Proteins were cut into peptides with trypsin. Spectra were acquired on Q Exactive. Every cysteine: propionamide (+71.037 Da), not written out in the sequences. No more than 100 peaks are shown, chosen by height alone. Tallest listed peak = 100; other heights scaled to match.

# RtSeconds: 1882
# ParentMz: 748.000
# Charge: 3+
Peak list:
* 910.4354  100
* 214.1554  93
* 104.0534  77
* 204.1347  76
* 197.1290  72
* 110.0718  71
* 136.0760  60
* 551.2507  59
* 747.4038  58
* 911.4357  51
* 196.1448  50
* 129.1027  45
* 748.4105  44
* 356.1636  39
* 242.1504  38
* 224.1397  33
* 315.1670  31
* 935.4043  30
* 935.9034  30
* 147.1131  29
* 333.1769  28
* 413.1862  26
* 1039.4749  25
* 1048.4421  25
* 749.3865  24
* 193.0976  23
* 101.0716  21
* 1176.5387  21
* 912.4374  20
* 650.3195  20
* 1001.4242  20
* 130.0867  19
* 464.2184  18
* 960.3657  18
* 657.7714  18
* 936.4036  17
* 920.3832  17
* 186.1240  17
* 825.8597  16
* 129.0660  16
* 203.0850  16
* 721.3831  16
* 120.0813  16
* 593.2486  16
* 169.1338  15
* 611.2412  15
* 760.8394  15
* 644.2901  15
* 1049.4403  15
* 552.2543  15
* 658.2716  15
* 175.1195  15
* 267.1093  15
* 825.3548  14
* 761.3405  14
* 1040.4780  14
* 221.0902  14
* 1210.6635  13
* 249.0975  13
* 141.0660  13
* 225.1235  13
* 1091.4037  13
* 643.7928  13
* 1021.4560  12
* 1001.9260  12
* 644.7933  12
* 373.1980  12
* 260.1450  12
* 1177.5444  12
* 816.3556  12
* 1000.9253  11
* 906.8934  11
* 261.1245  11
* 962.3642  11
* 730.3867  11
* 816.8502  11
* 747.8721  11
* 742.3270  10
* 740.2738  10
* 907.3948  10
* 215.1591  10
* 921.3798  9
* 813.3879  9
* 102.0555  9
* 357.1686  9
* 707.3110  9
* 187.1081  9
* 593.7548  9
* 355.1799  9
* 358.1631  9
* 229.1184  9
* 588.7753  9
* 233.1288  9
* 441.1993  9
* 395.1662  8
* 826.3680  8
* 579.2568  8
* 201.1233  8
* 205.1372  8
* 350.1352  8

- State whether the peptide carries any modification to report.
  No modification to report.

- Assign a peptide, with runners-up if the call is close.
  #1 QLMGYETDQHEPYVSMEGK | 0.99

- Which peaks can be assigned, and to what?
  101.07 is a1; 102.06 is imm. E; 104.05 is imm. M; 110.07 is imm. H; 129.10 is y1-18; 130.09 is y1-17; 136.08 is imm. Y; 147.11 is y1; 186.12 is y2-18; 187.11 is y2-17; 204.13 is y2; 205.14 is y2+i; 214.16 is a2; 215.16 is a2+i; 224.14 is b2-18; 225.12 is b2-17; 233.13 is int PY-28; 242.15 is b2; 249.10 is int HE-18; 261.12 is int PY; 267.11 is int HE; 315.17 is y3-18; 333.18 is y3; 350.14 is int GYE; 355.18 is b3-18; 356.16 is b3-17; 357.17 is b3-17+i; 395.17 is int QHE; 413.19 is b4-17; 464.22 is y4; 551.25 is y5; 552.25 is y5+i; 588.78 is y10(2+); 593.25 is b10-18(2+); 593.75 is b10-18(2+)+i; 643.79 is y11-18(2+); 644.29 is y11-17(2+); 644.79 is y11-17(2+)+i; 650.32 is y6; 657.77 is b11-18(2+); 658.27 is b11-18(2+)+i; 707.31 is int PYVSME; 742.33 is prec-17(3+); 760.84 is y13(2+); 761.34 is y13(2+)+i; 813.39 is y7; 816.36 is y14-18(2+); 816.85 is y14-18(2+)+i; 825.35 is y14(2+); 825.86 is y14(2+)+i; 826.37 is y14(2+)+2i; 906.89 is y15(2+); 907.39 is y15(2+)+i; 910.44 is y8; 911.44 is y8+i; 912.44 is y8+2i; 920.38 is b8-18; 921.38 is b8-18+i; 935.40 is y16(2+); 935.90 is y16(2+)+i; 936.40 is y16(2+)+2i; 1000.93 is y17(2+); 1001.42 is y17(2+)+i; 1001.93 is y17(2+)+2i; 1039.47 is y9; 1040.48 is y9+i; 1048.44 is b18(2+); 1176.54 is y10; 1177.54 is y10+i

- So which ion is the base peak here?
  m/z 910.4354: y8, the last 8 residues (PYVSMEGK), charge 1+.